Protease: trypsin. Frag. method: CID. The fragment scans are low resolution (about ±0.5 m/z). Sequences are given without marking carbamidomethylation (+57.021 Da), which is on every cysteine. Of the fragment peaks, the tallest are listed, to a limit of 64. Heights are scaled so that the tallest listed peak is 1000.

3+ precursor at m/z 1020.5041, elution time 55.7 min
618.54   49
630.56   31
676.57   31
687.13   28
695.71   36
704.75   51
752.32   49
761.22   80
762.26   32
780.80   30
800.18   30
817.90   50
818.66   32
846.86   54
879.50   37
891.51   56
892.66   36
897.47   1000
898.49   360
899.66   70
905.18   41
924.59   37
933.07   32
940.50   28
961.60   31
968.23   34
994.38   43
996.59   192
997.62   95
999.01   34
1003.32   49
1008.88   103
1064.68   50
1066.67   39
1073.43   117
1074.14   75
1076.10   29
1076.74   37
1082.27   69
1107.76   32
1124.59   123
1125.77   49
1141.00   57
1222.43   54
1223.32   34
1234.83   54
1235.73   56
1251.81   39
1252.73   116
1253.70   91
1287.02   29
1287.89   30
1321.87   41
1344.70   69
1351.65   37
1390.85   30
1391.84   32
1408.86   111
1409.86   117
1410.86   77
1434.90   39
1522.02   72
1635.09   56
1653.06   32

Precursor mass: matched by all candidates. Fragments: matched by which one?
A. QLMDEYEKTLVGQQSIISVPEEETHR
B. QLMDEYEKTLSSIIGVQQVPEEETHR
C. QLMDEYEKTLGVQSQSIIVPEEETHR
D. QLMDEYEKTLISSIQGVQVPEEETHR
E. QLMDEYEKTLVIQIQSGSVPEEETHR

Selected: B, QLMDEYEKTLSSIIGVQQVPEEETHR. In terms of matched b and y ions, the counts are 15 for A, 24 for B, 15 for C, 20 for D and 13 for E.

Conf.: firm
Identified fragments:
- 879.50: y7-H2O
- 891.51: b7-H2O
- 892.66: b7-H2O iso1
- 897.47: y7
- 898.49: y7 iso1
- 961.60: y17^2
- 996.59: y8
- 997.62: y8 iso1
- 1073.43: b19-H2O^2
- 1082.27: b19^2
- 1124.59: y9
- 1125.77: y9 iso1
- 1222.43: y21^2
- 1235.73: y10-NH3
- 1251.81: b10
- 1252.73: y10
- 1253.70: y10 iso1
- 1351.65: y11
- 1390.85: y12-H2O
- 1408.86: y12
- 1409.86: y24^2
- 1522.02: y13
- 1635.09: y14